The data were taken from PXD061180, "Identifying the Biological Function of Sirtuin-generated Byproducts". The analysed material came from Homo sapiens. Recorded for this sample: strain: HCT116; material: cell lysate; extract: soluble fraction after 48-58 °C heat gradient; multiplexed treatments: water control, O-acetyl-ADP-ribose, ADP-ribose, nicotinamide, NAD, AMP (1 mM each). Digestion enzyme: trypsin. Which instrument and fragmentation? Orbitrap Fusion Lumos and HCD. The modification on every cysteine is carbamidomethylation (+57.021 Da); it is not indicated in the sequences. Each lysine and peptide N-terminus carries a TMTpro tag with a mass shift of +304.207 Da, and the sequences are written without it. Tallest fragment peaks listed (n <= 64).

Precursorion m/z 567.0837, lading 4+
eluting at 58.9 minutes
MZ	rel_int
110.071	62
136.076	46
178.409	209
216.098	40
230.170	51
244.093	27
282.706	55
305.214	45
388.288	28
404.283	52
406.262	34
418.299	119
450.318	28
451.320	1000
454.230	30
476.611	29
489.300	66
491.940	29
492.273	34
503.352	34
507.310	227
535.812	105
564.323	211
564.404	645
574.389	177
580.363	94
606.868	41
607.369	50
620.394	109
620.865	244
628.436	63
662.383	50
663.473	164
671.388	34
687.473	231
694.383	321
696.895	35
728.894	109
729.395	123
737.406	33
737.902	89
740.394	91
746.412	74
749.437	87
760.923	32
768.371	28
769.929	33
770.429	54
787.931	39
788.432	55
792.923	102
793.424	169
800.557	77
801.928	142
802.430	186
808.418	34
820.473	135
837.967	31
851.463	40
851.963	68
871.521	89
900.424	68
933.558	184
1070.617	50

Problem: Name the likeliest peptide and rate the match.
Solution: TTIEAIHGLM(+15.99)SQVIK (prob. 0.99)

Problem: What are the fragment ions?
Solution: 451.32 y1, 564.40 y2, 694.38 b10²⁺, 620.87 b9²⁺, 507.31 b2, 564.32 b8²⁺, 802.43 b12²⁺+i, 933.56 b6, 793.42 b12-H2O²⁺+i, 663.47 y3, 801.93 b12²⁺, 820.47 b5, 729.40 b11-H2O²⁺+i, 620.39 b3, 728.89 b11-H2O²⁺, 535.81 b7²⁺, 792.92 b12-H2O²⁺, 737.90 b11²⁺, 749.44 b4, 851.96 b13²⁺+i, 489.30 b2-H2O, 110.07 imm. H, 282.71 y2²⁺, 1070.62 b7, 305.21 intact tag, 851.46 b13²⁺, 216.10 int SQ, 406.26 b1